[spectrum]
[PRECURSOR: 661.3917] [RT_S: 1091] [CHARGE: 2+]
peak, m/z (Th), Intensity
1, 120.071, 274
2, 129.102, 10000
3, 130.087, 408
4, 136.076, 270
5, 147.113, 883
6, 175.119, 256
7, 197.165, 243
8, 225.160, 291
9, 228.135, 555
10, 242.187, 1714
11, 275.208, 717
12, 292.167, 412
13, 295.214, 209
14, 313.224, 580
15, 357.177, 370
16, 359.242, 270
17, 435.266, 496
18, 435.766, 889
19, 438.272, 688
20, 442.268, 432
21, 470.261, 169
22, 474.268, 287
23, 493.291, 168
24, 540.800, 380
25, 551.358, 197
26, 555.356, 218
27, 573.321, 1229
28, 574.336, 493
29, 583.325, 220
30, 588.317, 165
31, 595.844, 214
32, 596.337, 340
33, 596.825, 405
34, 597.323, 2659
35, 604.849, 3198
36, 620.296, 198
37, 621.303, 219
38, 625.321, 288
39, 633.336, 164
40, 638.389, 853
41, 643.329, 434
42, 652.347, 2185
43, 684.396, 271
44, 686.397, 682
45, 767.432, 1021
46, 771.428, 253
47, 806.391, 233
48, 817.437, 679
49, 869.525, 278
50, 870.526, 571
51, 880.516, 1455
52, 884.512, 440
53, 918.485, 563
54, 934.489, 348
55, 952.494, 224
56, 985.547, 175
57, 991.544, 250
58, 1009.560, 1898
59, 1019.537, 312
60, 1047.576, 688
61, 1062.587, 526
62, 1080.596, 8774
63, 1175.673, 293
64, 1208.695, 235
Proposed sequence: LKAELESLYKK, probability 0.99
Calculated monoisotopic mass: 1320.7653 Da; Precursor error: +2.7 ppm; Explained intensity: 70%; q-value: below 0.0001; Source protein: Gamma-glutamyl:cysteine ligase YbdK (ATP-grasp superfamily) (MMP0437, Q6M035); Location: 300-310; Protein's organism: Methanococcus maripaludis; Measured neutral mass: 1320.769 Da
Peak identities: 129.10 y1-H2O | 130.09 y1-NH3 | 136.08 imm. Y | 147.11 y1 | 225.16 b2-NH3 | 242.19 b2 | 275.21 y2 | 292.17 internal YK | 295.21 b3-H2O | 313.22 b3 | 438.27 y3 | 442.27 b4 | 540.80 y9++ | 551.36 y4 | 555.36 b5 | 595.84 y10-H2O++ | 596.34 y10-NH3++ | 604.85 y10++ | 638.39 y5 | 684.40 b6 | 767.43 y6 | 771.43 b7 | 880.52 y7 | 884.51 b8 | 991.54 y8-H2O | 1009.56 y8 | 1047.58 b9 | 1062.59 y9-H2O | 1080.60 y9 | 1175.67 b10 | 1208.70 y10
Further peaks fit a co-eluting peptide: STNTTMIGINNR [z=2] - 175.12 y1 | 686.40 y6 | 817.44 y7 | 918.49 y8 | 1019.54 y9

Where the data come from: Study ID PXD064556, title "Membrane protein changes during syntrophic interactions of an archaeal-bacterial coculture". Species listed for the study: Nitratidesulfovibrio vulgaris str. Hildenborough and Methanococcus maripaludis S2. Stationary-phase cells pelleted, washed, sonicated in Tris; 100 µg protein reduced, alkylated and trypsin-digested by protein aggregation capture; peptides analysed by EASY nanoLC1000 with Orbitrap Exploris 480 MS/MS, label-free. Recorded for this sample: treatment: monoculture; material: whole cells; medium: CCMA medium, anaerobic, 37 °C; time: stationary phase. Proteins were digested with trypsin. Note that the data were acquired on Orbitrap Exploris 480 with HCD fragmentation.